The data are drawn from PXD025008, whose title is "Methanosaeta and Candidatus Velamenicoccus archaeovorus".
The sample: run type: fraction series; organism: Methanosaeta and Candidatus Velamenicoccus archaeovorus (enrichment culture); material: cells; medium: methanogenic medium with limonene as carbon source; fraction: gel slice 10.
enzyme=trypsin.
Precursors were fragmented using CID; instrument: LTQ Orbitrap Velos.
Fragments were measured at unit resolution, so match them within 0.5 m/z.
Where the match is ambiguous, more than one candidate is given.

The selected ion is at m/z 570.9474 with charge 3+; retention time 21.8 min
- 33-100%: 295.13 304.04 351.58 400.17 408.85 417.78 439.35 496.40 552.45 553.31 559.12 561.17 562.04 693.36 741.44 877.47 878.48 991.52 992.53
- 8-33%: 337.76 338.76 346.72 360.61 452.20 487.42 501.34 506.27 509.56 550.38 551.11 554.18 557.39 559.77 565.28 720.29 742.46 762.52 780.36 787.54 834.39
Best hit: HGSSHTINPSQINYR
Confidence: 99%
Competing matches: none close
Matched intensity: 53%
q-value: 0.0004
Observed mass: 1709.820 Da
Residues the ladder does not order: G2-H5, N13-R15
Peak identities:
b(6)²⁺	304.04
b(7)²⁺	360.61
b(8)-H2O²⁺	408.85
b(8)²⁺	417.78
y(7)²⁺	439.35
y(3)	452.20
y(8)-H2O²⁺	487.42
y(8)²⁺	496.40
b(5)	506.27
b(10)²⁺	509.56
y(4)	565.28
y(5)	693.36
b(7)	720.29
y(6)	780.36
y(14)²⁺	787.54
b(8)	834.39
y(7)	877.47
y(7) isotope	878.48
y(8)	991.52
y(8) isotope	992.53